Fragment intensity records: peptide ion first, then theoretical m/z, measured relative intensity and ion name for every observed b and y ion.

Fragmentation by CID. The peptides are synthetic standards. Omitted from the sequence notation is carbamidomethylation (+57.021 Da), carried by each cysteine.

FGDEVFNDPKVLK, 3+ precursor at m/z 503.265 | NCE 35
147.113 (1) = y1
205.097 (8) = b2
244.184 (1) = y4²⁺
260.197 (1) = y2
292.710 (21) = y5²⁺
320.124 (7) = b3
350.224 (1) = y6²⁺
359.265 (1) = y3
407.245 (5) = y7²⁺
449.167 (5) = b4
480.779 (26) = y8²⁺
487.360 (2) = y4
530.313 (22) = y9²⁺
548.235 (5) = b5
575.264 (1) = b10²⁺
584.413 (10) = y5
594.835 (14) = y10²⁺
624.798 (1) = b11²⁺
652.348 (43) = y11²⁺
680.859 (100) = y12²⁺
681.340 (100) = b12²⁺
695.304 (1) = b6
699.440 (3) = y6
809.346 (1) = b7
813.483 (3) = y7
924.373 (6) = b8
960.551 (4) = y8
1021.426 (1) = b9
1059.620 (1) = y9
1149.521 (1) = b10
1248.589 (1) = b11

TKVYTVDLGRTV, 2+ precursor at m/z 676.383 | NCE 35
219.134 (1) = y2
230.150 (21) = b2
329.218 (29) = b3
375.235 (5) = y3
380.222 (1) = y7²⁺
404.216 (1) = b7²⁺
432.257 (24) = y4
489.269 (1) = b9²⁺
492.282 (22) = b4
512.277 (1) = y9²⁺
545.341 (57) = y5
567.319 (31) = b10²⁺
593.329 (12) = b5
617.843 (27) = b11²⁺
625.859 (9) = y11²⁺
660.367 (44) = y6
692.398 (17) = b6
759.436 (31) = y7
807.425 (32) = b7
860.484 (51) = y8
920.509 (11) = b8
977.530 (3) = b9
1023.547 (100) = y9
1122.615 (78) = y10
1133.631 (3) = b10
1234.679 (1) = b11
1250.710 (1) = y11

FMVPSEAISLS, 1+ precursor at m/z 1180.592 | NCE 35
378.185 (1) = b3
419.250 (1) = y4
475.237 (1) = b4
490.287 (1) = y5
562.269 (6) = b5
619.330 (1) = y6
691.312 (10) = b6
706.362 (1) = y7
762.349 (19) = b7
803.415 (47) = y8
875.433 (39) = b8
902.483 (10) = y9
962.465 (23) = b9
1033.523 (1) = y10
1075.549 (100) = b10

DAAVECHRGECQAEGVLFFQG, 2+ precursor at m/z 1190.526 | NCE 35
351.166 (3) = y3
357.177 (1) = b4
486.219 (1) = b5
498.235 (3) = y4
563.241 (1) = b10²⁺
611.319 (6) = y5
643.256 (1) = b11²⁺
646.250 (1) = b6
707.285 (7) = b12²⁺
710.387 (1) = y6
742.804 (10) = b13²⁺
767.409 (5) = y7
783.309 (5) = b7
799.375 (1) = y14²⁺
807.325 (16) = b14²⁺
835.836 (40) = b15²⁺
867.904 (1) = y15²⁺
885.370 (82) = b16²⁺
896.451 (6) = y8
939.410 (21) = b8
941.912 (100) = b17²⁺
947.920 (6) = y16²⁺
967.488 (4) = y9
996.432 (4) = b9
1012.441 (5) = y17²⁺
1015.446 (86) = b18²⁺
1061.975 (4) = y18²⁺
1088.981 (65) = b19²⁺
1095.547 (9) = y10
1097.494 (31) = y19²⁺
1125.474 (26) = b10
1133.012 (48) = y20²⁺
1153.010 (90) = b20²⁺
1255.578 (3) = y11
1285.505 (4) = b11
1384.620 (1) = y12
1413.563 (13) = b12
1441.642 (2) = y13
1484.600 (17) = b13
1597.743 (11) = y14
1613.643 (33) = b14
1670.665 (4) = b15
1734.802 (5) = y15
1769.733 (29) = b16
1882.817 (10) = b17
1894.832 (3) = y16

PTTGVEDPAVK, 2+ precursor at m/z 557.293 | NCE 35
199.108 (8) = b2
246.181 (2) = y2
265.153 (1) = y5²⁺
300.155 (2) = b3
317.218 (1) = y3
357.177 (2) = b4
379.208 (1) = y7²⁺
407.719 (1) = y8²⁺
414.271 (100) = y4
456.245 (12) = b5
458.243 (5) = y9²⁺
529.298 (8) = y5
585.288 (5) = b6
658.341 (28) = y6
700.315 (74) = b7
757.409 (10) = y7
797.368 (1) = b8
814.430 (21) = y8
868.405 (3) = b9
915.478 (48) = y9
967.473 (6) = b10
1016.526 (8) = y10

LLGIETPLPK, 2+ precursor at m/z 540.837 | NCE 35
227.175 (22) = b2
244.166 (5) = y2
278.179 (1) = y5²⁺
284.197 (10) = b3
342.700 (1) = y6²⁺
357.250 (1) = y3
397.281 (13) = b4
399.242 (1) = y7²⁺
427.753 (1) = y8²⁺
454.302 (5) = y4
484.295 (7) = y9²⁺
526.324 (5) = b5
555.350 (12) = y5
627.371 (2) = b6
684.393 (48) = y6
724.424 (1) = b7
797.477 (6) = y7
837.508 (7) = b8
854.498 (100) = y8
934.561 (1) = b9
967.582 (2) = y9